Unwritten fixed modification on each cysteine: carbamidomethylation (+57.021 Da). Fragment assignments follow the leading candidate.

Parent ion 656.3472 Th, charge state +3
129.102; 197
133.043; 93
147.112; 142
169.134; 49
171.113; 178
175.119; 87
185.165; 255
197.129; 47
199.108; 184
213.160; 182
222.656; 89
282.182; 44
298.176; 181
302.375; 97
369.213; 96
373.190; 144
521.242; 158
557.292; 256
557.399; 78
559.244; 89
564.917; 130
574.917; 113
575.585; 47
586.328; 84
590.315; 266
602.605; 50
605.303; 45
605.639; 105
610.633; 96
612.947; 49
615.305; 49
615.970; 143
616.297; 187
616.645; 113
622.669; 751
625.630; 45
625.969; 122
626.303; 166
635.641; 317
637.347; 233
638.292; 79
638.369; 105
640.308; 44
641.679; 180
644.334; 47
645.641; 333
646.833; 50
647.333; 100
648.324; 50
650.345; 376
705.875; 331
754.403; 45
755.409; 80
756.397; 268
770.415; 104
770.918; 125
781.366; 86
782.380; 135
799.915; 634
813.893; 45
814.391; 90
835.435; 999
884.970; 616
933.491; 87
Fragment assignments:
* 175.119 = y1+ +R
* 222.656 = y3++ +RI
* 637.347 = y12++
* 705.875 = y13++ +H
* 756.397 = y14++ +T
* 799.915 = y15++ +S
* 835.435 = y16++ +A
* 884.970 = y17++ +V
* 590.315 = y17+++
* 933.491 = y18++ +P
* 622.669 = y18+++
* 199.108 = b2+ +TP
* 298.176 = b3+ +V
* 369.213 = b4+ +A
* 557.292 = b6+ +ST
* 638.369 = y5-H2O+
* 171.113 = a2+
* 650.345 = p-H2O+++
* 169.134 = internal PV-CO
* 197.129 = internal PV
Interpretation: TPVASTHSISSAATPDRIR
Conf.: 0.99
Other contenders: none found
Molecular formula: C82H139N27O29; Calculated monoisotopic mass: 1966.0232 Da; Precursor error: -1.7 ppm; Protein: MAP/microtubule affinity-regulating kinase 3 (MARK3, P27448); Neutral mass: 1966.020 Da; Residues the ladder does not order: S8-D16, R17-I18

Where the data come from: Biological source: Homo sapiens. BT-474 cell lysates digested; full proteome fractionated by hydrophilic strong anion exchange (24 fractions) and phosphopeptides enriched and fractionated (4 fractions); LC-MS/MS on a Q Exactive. Recorded for this sample: material: cultured breast cancer cells. The peptides come from proteins digested with trypsin. Method used for fragmentation: HCD.